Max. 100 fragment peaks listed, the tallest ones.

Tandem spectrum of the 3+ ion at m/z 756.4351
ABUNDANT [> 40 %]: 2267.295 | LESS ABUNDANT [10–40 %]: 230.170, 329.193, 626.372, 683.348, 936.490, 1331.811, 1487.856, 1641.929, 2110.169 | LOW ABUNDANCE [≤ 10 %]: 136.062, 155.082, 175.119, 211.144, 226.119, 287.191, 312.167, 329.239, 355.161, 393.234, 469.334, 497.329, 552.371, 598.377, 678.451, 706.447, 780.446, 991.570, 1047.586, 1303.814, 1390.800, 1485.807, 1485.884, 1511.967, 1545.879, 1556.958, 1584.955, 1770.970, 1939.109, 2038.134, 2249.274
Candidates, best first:
#1 [TMT6plex]-GPLEPGPPK[TMT6plex]PGVPQEPGR, probability 99%
Elemental formula: C97[13C]8H169N25[15N]2O28 | Monoisotopic mass: 2266.2839 Da | Precursor error: -0.2 ppm | Bond coverage: 10 of 17 | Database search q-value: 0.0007 | Order not fixed by the main ion series: P2-L3, P5-G6, P8-K9, P10-G11, P13-E15, P16-G17
Peak labels: 155.082 -> internal PG, 175.119 -> y1, 211.144 -> internal PL, 226.119 -> internal PQ, 230.170 -> cleaved tag, 287.191 -> b1, 312.167 -> y3-NH3, 329.193 -> y3, 355.161 -> internal PQE, 469.334 -> a3, 497.329 -> b3, 552.371 -> internal PPK[TMT6plex], 598.377 -> a4, 626.372 -> b4, 683.348 -> y6, 706.447 -> internal PGPPK[TMT6plex], 780.446 -> b6, 936.490 -> y9, 1303.814 -> a9, 1331.811 -> b9, 1390.800 -> y11, 1485.884 -> b11, 1487.856 -> y12, 1556.958 -> a12, 1584.955 -> b12, 1641.929 -> y14, 1770.970 -> y15, 1939.109 -> b15, 2267.295 -> precursor

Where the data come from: Organism: Homo sapiens. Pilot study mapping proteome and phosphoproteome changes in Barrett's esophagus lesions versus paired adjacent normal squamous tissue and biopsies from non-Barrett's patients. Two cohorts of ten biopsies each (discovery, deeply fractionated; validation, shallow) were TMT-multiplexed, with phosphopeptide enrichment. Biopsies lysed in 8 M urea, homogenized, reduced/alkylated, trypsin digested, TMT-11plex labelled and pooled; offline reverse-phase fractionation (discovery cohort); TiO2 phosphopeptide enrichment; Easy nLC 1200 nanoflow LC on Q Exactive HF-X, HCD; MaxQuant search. Experimental condition: material: esophageal biopsy; multiplexed: Barrett's esophagus, paired adjacent normal and non-Barrett's control biopsies. Digestion of the proteins employed trypsin. Data were collected on Q Exactive HF-X. The peak lists were processed by MaxQuant, which moves fragments of known charge to their 1+ m/z.